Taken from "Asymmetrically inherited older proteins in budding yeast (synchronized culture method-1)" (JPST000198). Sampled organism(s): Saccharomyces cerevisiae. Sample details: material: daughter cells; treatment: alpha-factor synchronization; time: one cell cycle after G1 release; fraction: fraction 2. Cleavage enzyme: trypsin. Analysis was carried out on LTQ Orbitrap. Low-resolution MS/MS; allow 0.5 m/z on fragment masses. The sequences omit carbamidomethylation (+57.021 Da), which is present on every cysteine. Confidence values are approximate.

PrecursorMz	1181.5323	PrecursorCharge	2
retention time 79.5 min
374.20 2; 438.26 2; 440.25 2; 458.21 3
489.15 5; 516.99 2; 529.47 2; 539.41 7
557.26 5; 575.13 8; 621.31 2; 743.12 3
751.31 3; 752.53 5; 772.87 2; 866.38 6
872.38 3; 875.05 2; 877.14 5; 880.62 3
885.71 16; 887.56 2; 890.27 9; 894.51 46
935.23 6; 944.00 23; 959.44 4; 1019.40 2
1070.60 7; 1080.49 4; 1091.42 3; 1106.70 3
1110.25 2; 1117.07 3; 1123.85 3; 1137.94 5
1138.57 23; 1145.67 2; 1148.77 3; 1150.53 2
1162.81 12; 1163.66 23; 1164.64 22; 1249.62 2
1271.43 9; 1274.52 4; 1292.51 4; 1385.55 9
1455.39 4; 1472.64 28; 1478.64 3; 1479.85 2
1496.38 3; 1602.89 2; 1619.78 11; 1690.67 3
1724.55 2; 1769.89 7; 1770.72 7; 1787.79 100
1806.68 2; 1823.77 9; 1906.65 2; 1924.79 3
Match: SDSADVPAFSNSNGFNNVTFGSK (confidence 0.99)
Chemical formula: C101H148N28O38
Calculated monoisotopic mass: 2361.0509 Da
Share of listed intensity explained: 70%
Bond coverage: 15 of 22
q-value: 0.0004
Taxon: Saccharomyces cerevisiae
Observed mass: 2361.050 Da
Annotation:
  438.26 y4
  458.21 b5-H2O
  539.41 y5
  557.26 b6-H2O
  575.13 b6
  621.31 y6-NH3
  743.12 b8
  752.53 y7
  866.38 y8
  872.38 b9-H2O
  885.71 y17-H2O^2
  890.27 b9
  894.51 y17^2
  944.00 y18^2
  959.44 b10-H2O
  1070.60 y10
  1080.49 y21^2
  1091.42 b11
  1137.94 y22^2
  1271.43 y12
  1274.52 b13-H2O
  1292.51 b13
  1385.55 y13
  1472.64 y14
  1478.64 b15-H2O
  1619.78 y15
  1690.67 y16
  1724.55 b17
  1769.89 y17-H2O
  1787.79 y17
  1806.68 b18-NH3
  1823.77 b18
  1924.79 b19